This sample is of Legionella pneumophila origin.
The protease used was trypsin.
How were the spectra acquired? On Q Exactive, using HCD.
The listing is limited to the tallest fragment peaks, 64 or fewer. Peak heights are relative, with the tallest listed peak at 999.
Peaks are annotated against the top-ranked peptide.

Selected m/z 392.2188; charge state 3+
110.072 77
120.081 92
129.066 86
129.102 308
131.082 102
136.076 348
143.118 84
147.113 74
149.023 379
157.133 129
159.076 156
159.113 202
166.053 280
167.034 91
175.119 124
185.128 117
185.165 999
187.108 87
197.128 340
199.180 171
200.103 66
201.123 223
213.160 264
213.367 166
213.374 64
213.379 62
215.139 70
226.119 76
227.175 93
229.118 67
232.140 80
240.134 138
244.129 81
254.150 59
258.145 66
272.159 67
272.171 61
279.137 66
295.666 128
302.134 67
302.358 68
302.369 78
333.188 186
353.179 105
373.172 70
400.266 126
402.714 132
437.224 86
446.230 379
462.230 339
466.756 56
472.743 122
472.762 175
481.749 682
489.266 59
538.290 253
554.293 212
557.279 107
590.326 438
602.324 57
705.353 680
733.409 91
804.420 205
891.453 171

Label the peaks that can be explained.
m/z 175.12: y1
m/z 232.14: y2
m/z 333.19: y3
m/z 462.23: y4
m/z 590.33: y5
m/z 295.67: y5 2+
m/z 705.35: y6
m/z 353.18: y6 2+
m/z 804.42: y7
m/z 402.71: y7 2+
m/z 891.45: y8
m/z 446.23: y8 2+
m/z 481.75: y9 2+
m/z 538.29: y10 2+
m/z 213.16: b2
m/z 437.22: y8-H2O 2+
m/z 472.74: y9-H2O 2+
m/z 185.17: a2
m/z 131.08: int. AS-CO
m/z 157.13: int. LA-CO
m/z 159.08: int. AS
m/z 159.11: int. SV-CO
m/z 185.13: int. LA
m/z 187.11: int. SV
m/z 240.13: int. KE-H2O
m/z 244.13: int. DK
m/z 254.15: int. LAS-H2O
m/z 258.15: int. KE
m/z 272.16: int. LAS
m/z 302.13: int. SVD
m/z 373.17: int. DKE

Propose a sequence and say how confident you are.
1) VLASVDKETGR (0.99)